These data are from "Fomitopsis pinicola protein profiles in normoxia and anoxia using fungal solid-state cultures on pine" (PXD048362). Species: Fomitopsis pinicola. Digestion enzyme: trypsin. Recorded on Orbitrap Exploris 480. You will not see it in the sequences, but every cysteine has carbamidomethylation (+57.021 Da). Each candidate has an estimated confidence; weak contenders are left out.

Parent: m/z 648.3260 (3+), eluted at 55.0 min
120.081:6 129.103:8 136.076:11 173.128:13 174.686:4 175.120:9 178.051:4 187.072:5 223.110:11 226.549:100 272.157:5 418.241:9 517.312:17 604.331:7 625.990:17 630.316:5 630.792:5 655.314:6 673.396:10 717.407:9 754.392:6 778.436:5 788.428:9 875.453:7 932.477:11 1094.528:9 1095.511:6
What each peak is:
175.120,y1
418.241,y4
517.312,y5
673.396,y7
788.428,y8
875.453,y9
932.477,y10
655.314,b5
754.392,b6
120.081,immonium F
Rank 1: QHFELVADAGSDGVVVGSR
Conf.: 0.99
Modifications: none
Formula: C83H131N25O29
Backbone bonds with an ion: 9 of 18
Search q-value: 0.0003
Source protein: Tryptophan synthase (FOMPIDRAFT_1022172, S8G197)
Neutral mass: 1941.956 Da
Order not shown by the fragments: Q1-L5, A7-A9, G13-V14, V16-S18